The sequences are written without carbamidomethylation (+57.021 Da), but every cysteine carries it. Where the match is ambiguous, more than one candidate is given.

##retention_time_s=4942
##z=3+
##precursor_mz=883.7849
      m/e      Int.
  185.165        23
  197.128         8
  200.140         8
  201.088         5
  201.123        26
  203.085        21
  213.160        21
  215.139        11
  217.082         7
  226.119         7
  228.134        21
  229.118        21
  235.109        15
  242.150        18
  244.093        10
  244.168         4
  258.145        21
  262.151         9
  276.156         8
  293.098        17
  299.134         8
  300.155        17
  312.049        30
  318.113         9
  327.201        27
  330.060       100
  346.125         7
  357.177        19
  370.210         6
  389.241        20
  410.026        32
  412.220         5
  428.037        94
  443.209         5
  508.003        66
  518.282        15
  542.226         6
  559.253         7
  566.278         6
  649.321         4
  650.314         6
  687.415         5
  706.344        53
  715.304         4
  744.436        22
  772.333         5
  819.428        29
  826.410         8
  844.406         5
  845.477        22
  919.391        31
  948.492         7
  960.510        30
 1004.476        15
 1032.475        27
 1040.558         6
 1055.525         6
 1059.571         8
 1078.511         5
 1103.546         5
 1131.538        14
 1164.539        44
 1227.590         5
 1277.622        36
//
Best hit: AMLQDIATLTGGTVISEEIGMELEK (0.90)
Modifications: none | Calculated mass: 2648.3289 Da | Precursor mass error: +1.5 ppm | Bonds covered: 11 of 24 | Order taken from the database: A1-M2, L3-Q4, I6-V14, S16-E18, E24-K25
Peaks accounted for: 203.085 (b2), 258.145 (y2-H2O), 276.156 (y2), 300.155 (internal DIA), 318.113 (internal GME), 346.125 (internal SEE), 357.177 (internal LQD), 389.241 (y3), 518.282 (y4), 542.226 (b5-NH3), 559.253 (b5), 649.321 (y5), 706.344 (y6), 819.428 (y7), 826.410 (b8-H2O), 1040.558 (b10-H2O), 1103.546 (y21++), 1164.539 (y10), 1277.622 (y11)

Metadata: Runs appear to be phosphoproteomic analyses (HAMMOC phosphopeptide enrichment) of Klebsiella pneumoniae and a magA-related sample. The digest was prepared with trypsin.